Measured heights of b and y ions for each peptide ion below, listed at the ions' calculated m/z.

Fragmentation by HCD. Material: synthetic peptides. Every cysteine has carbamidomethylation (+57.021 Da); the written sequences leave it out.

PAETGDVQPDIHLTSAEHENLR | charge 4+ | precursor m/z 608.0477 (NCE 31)
-----
169.097 -> 516 b2
175.119 -> 347 y1
288.203 -> 600 y2
298.140 -> 437 b3
319.158 -> 12 y8 3+
334.677 -> 179 y5 2+
399.187 -> 141 b4
402.246 -> 58 y3
434.717 -> 33 y7 2+
436.221 -> 133 y11 3+
456.209 -> 210 b5
473.916 -> 190 y12 3+
478.233 -> 132 y8 2+
528.757 -> 119 y9 2+
544.609 -> 248 y14 3+
571.236 -> 628 b6
585.299 -> 182 y10 2+
630.796 -> 27 b12 2+
653.829 -> 322 y11 2+
668.347 -> 163 y5
670.304 -> 174 b7
677.668 -> 10 y18 3+
687.338 -> 111 b13 2+
710.371 -> 259 y12 2+
714.663 -> 23 b20 3+
752.357 -> 35 b21 3+
754.365 -> 24 y20 3+
767.884 -> 32 y13 2+
797.390 -> 95 y6
798.363 -> 60 b8
816.410 -> 854 y14 2+
816.897 -> 1000 b16 2+
868.427 -> 76 y7
881.418 -> 26 b17 2+
895.416 -> 13 b9
929.974 -> 59 y16 2+
955.459 -> 102 y8
987.487 -> 17 y17 2+
1010.443 -> 48 b10
1014.469 -> 27 b19 2+
1015.998 -> 62 y18 2+
1056.507 -> 307 y9
1066.522 -> 29 y19 2+
1123.527 -> 6 b11
1166.562 -> 13 y21 2+
1169.591 -> 144 y10
1260.585 -> 10 b12
1306.650 -> 41 y11
1631.814 -> 2 y14
-----

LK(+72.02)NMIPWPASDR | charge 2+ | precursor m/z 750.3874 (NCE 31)
-----
175.119 -> 185 y1
290.146 -> 19 y2
314.207 -> 328 b2
377.178 -> 19 y3
414.704 -> 6 y7 2+
428.250 -> 354 b3
448.215 -> 23 y4
471.246 -> 5 y8 2+
526.784 -> 6 b8 2+
545.268 -> 174 y5
559.291 -> 186 b4
562.302 -> 1 b9 2+
672.375 -> 30 b5
693.845 -> 1 y11 2+
731.347 -> 40 y6
828.400 -> 1000 y7
941.484 -> 125 y8
1072.524 -> 73 y9
1186.567 -> 181 y10
-----

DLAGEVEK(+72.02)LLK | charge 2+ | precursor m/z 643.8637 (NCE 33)
-----
147.113 -> 153 y1
229.118 -> 1000 b2
260.197 -> 112 y2
300.155 -> 156 b3
357.177 -> 93 b4
373.281 -> 149 y3
401.258 -> 11 y6 2+
486.219 -> 80 b5
573.397 -> 214 y4
585.288 -> 8 b6
702.440 -> 368 y5
714.330 -> 8 b7
801.508 -> 467 y6
914.447 -> 13 b8
930.551 -> 175 y7
987.572 -> 907 y8
1027.531 -> 7 b9
1058.609 -> 788 y9
-----

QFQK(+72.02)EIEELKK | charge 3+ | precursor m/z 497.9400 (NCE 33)
-----
147.113 -> 989 y1
275.208 -> 366 y2
276.134 -> 147 b2
380.234 -> 104 y6 2+
388.292 -> 313 y3
404.193 -> 189 b3
517.334 -> 376 y4
544.814 -> 168 y8 2+
604.309 -> 100 b4
646.377 -> 1000 y5
733.352 -> 113 b5
759.461 -> 438 y6
888.504 -> 259 y7
1088.620 -> 50 y8
-----

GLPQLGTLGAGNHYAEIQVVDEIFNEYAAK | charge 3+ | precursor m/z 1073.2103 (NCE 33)
-----
147.113 -> 178 y1
171.113 -> 75 b2
218.150 -> 286 y2
268.166 -> 42 b3
289.187 -> 361 y3
396.224 -> 449 b4
452.250 -> 626 y4
509.308 -> 222 b5
566.330 -> 80 b6
581.293 -> 250 y5
667.377 -> 58 b7
695.336 -> 479 y6
763.380 -> 33 y13 2+
780.461 -> 37 b8
790.397 -> 39 b16 2+
842.404 -> 825 y7
846.939 -> 16 b17 2+
884.444 -> 18 y15 2+
910.968 -> 16 b18 2+
955.488 -> 350 y8
960.502 -> 29 b19 2+
1070.023 -> 47 y18 2+
1084.531 -> 426 y9
1155.556 -> 72 y20 2+
1191.074 -> 37 y21 2+
1199.558 -> 841 y10
1219.585 -> 161 y22 2+
1276.127 -> 63 y23 2+
1298.626 -> 1000 y11
1326.651 -> 70 y24 2+
1355.161 -> 249 y25 2+
1379.707 -> 37 b14
1383.690 -> 19 b26 2+
1397.695 -> 412 y12
1411.703 -> 267 y26 2+
1450.744 -> 33 b15
1524.259 -> 38 y28 2+
1525.753 -> 356 y13
1579.786 -> 66 b16
1580.801 -> 57 y29 2+
1638.837 -> 142 y14
1692.870 -> 30 b17
1767.880 -> 80 y15
1820.929 -> 18 b18
1838.917 -> 122 y16
-----

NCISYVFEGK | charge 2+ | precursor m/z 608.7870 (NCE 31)
-----
147.113 -> 321 y1
204.134 -> 530 y2
275.081 -> 904 b2
290.160 -> 12 y5 2+
333.177 -> 200 y3
388.165 -> 162 b3
480.245 -> 469 y4
579.314 -> 200 y5
742.377 -> 59 y6
829.409 -> 1000 y7
942.493 -> 508 y8
1013.440 -> 11 b8
-----

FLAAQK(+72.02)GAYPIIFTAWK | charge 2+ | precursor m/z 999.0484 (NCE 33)
-----
147.113 -> 125 y1
261.160 -> 858 b2
332.197 -> 676 b3
333.192 -> 339 y2
403.234 -> 203 b4
404.229 -> 206 y3
505.277 -> 370 y4
531.293 -> 116 b5
652.345 -> 564 y5
731.409 -> 107 b6
765.429 -> 362 y6
859.467 -> 75 b8
878.513 -> 73 y7
975.566 -> 1000 y8
1022.531 -> 65 b9
1138.630 -> 357 y9
1209.667 -> 122 y10
1266.688 -> 886 y11
1466.804 -> 288 y12
1594.863 -> 54 y13
-----